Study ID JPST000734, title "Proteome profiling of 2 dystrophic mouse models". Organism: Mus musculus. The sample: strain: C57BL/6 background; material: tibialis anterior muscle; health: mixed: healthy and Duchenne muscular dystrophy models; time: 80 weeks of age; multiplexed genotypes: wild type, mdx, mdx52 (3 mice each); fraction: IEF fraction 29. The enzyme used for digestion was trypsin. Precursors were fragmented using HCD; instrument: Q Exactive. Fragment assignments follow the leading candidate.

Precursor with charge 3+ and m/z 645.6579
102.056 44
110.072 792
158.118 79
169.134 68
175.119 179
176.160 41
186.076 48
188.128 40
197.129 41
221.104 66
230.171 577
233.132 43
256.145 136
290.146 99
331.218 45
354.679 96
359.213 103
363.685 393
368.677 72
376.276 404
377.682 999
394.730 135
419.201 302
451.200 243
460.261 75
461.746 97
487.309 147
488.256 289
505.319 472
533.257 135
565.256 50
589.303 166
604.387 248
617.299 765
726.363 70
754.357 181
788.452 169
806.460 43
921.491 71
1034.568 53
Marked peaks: 376.276 = y1, 505.319 = y2, 604.387 = y3, 806.460 = y4, 921.491 = y5, 1034.568 = y6, 359.213 = b1, 488.256 = b2, 617.299 = b3, 754.357 = b4, 377.682 = b4++, 451.200 = b5++, 565.256 = b7++, 487.309 = y2-H2O, 788.452 = y4-H2O, 394.730 = y4-H2O++, 368.677 = b4-H2O++, 331.218 = a1, 460.261 = a2, 589.303 = a3, 726.363 = a4, 102.056 = imm(E), 110.072 = imm(H), 230.171 = intact tag
Best match: [TMT6plex]-EEEHM[Oxidation]IDW[Oxidation]VEK[TMT6plex]
Posterior probability: 0.90
PTMs: a TMT 6/10/11-plex tag on the N-terminus, oxidation on M5, oxidation on W8 and a TMT 6/10/11-plex tag on K11
Monoisotopic mass: 1933.9497 Da
Intensity explained: 77%
Protein match: ATP synthase peripheral stalk subunit b, mitochondrial (Atp5pb, Q9CQQ7)
Residues: 211-221
Observed mass: 1933.952 Da